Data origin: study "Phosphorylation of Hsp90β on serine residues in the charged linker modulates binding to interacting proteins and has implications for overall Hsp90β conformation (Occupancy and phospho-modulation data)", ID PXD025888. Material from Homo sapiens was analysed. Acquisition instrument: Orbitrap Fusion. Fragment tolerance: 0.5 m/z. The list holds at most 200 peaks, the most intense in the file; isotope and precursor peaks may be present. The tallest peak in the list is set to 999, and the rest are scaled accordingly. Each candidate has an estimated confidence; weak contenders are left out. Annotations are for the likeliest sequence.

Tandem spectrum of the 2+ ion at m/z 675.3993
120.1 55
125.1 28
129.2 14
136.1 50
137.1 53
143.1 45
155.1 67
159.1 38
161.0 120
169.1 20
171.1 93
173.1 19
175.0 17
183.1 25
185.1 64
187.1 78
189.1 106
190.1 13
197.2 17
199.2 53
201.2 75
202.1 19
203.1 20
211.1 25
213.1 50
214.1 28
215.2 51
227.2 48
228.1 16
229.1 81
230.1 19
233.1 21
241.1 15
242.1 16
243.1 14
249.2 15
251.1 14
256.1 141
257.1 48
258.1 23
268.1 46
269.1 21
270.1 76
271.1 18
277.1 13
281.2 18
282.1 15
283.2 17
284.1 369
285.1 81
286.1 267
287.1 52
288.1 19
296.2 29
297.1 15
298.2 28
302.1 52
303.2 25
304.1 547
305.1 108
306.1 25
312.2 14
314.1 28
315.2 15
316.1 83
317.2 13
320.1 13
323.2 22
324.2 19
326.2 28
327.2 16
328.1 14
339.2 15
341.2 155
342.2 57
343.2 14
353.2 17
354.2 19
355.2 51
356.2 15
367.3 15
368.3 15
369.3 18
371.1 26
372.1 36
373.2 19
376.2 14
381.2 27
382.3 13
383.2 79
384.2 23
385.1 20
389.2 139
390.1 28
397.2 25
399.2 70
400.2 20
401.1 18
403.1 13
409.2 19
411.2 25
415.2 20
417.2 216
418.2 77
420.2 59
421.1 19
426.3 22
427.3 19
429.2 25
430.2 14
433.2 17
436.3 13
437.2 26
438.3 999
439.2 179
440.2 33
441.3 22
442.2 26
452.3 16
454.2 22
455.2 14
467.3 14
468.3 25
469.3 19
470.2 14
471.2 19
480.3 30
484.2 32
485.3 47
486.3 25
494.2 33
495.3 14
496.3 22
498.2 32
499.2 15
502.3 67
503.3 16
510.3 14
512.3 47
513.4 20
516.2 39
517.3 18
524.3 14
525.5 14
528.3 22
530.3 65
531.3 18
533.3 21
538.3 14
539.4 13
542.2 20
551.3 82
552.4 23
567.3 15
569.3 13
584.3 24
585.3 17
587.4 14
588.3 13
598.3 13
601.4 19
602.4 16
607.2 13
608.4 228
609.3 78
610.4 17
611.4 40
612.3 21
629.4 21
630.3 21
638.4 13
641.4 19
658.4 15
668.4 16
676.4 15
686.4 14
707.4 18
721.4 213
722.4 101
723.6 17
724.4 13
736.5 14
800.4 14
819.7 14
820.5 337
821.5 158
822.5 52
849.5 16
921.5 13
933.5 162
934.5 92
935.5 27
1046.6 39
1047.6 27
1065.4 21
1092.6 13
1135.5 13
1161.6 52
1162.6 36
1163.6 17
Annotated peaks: 155.1 y1, 341.2 y2, 438.3 y3, 551.3 y4, 608.4 y5, 721.4 y6, 820.5 y7, 933.5 y8, 1046.6 y9, 1161.6 y10, 189.1 b2, 304.1 b3, 417.2 b4, 530.3 b5, 629.4 b6, 137.1 y1-18, 323.2 y2-18, 420.2 y3-18, 533.3 y4-18, 171.1 b2-18, 286.1 b3-18, 399.2 b4-18, 512.3 b5-18, 611.4 b6-18, 161.0 a2, 389.2 a4, 502.3 a5, 159.1 imm. W, 400.2 b4-18 13C, 418.2 b4 13C, 421.1 y3-18 13C, 439.2 y3 13C, 513.4 b5-18 13C, 531.3 b5 13C, 552.4 y4 13C, 609.3 y5 13C, 612.3 b6-18 13C, 722.4 y6 13C, 821.5 y7 13C, 934.5 y8 13C, 1047.6 y9 13C, 1162.6 y10 13C
Peptide: TSDLIVLGLPWK(+8)
Confidence in the match: 99%
Other candidates: none
Mods: a heavy SILAC label on K12
Molecular formula: C58[13C]6H104N12[15N]2O17
Monoisotopic mass: 1348.7846 Da
Precursor mass error: -0.4 ppm
Matched intensity: 54%
Neutral mass: 1348.784 Da
Order not fixed by the main ion series: T1-S2